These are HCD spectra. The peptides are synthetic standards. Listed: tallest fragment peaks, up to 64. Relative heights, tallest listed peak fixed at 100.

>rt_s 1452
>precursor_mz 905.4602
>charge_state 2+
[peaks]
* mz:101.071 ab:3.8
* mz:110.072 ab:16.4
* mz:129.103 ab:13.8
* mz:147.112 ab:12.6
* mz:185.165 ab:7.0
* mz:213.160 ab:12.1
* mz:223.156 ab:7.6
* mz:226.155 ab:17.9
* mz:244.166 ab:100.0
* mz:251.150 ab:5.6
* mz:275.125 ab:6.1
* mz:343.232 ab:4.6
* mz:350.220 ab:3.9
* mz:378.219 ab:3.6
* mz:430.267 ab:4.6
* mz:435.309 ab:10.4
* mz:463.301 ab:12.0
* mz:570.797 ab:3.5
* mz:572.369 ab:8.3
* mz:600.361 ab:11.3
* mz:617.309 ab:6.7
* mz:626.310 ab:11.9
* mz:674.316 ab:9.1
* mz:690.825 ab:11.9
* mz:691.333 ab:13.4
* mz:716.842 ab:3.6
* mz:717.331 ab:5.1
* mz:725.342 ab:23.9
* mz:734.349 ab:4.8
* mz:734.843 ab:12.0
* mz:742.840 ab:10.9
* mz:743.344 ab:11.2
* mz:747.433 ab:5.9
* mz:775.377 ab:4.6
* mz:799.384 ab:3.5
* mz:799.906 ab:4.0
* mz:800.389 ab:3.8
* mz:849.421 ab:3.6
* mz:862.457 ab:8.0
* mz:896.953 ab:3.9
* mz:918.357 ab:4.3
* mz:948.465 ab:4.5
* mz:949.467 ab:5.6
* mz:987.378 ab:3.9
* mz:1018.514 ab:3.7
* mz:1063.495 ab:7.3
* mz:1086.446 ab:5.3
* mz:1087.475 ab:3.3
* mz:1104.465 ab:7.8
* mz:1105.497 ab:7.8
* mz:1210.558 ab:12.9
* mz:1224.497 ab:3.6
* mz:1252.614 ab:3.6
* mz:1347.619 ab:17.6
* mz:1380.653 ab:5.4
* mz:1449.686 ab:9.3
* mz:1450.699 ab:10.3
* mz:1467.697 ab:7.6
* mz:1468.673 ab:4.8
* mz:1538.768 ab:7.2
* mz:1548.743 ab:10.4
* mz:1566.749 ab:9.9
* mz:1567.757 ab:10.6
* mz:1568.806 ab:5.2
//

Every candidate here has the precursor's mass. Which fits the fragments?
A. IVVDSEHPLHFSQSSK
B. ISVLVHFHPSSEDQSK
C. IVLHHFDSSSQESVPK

IVLHHFDSSSQESVPK, option C. Series b and y, matched ions: 3 for A, 1 for B and 22 for C.

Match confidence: almost certain
Peaks accounted for: immonium Q 101.071, immonium H 110.072, y1-H2O 129.103, y1 147.112, a2 185.165, b2 213.160, internal-LH-CO 223.156, y2-H2O 226.155, y2 244.166, internal-LH 251.150, internal-HH 275.125, y3 343.232, internal-VLH 350.220, y4 430.267, a4 435.309, b4 463.301, a5 572.369, b5 600.361, b11-H2O++ 617.309, b11++ 626.310, y12++ 674.316, b12++ 690.825, b12++ 13C 691.333, b13-H2O++ 725.342, b13++ 734.349, y13++ 742.840, y13++ 13C 743.344, b6 747.433, b14-NH3++ 775.377, y14++ 799.384, b7 862.457, prec-NH3++ 896.953, y9 948.465, b9-H2O 1018.514, y10 1063.495, y11 1210.558, y12 1347.619, b12 1380.653, b13-H2O 1449.686, b13-H2O 13C 1450.699, b13 1467.697, a14 1538.768, b14-H2O 1548.743, b14 1566.749, b14 13C 1567.757